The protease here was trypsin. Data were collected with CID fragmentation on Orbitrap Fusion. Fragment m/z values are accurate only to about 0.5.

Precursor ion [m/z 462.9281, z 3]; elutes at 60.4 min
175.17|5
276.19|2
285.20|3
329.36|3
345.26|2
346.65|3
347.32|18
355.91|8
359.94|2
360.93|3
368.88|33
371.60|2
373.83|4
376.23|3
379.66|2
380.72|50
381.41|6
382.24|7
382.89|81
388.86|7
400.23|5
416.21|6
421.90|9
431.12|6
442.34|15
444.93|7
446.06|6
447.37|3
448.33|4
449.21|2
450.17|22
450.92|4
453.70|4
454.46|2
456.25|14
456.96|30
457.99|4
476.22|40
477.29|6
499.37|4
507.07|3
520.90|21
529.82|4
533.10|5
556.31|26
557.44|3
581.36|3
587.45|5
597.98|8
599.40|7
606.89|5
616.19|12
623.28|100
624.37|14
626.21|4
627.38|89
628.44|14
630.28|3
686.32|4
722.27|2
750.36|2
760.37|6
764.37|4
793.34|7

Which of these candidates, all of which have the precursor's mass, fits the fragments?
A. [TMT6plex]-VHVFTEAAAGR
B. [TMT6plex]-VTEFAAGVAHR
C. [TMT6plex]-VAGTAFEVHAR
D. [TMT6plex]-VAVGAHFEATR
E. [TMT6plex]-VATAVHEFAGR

D, sequence [TMT6plex]-VAVGAHFEATR.

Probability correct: 0.99
Interpreted peaks:
175.17 y1
276.19 y2
347.32 y3
476.22 y4
623.28 y5
760.37 y6
380.72 y6++
416.21 y7++
529.82 y10++
400.23 b2
499.37 b3
627.38 b5
764.37 b6
382.89 b6++
456.25 b7++
382.24 b2-H2O
520.90 b8++ or y10-H2O++
556.31 b4 or b9++
456.96 parent-H2O+++
477.29 y4 iso1
624.37 y5 iso1
628.44 b5 iso1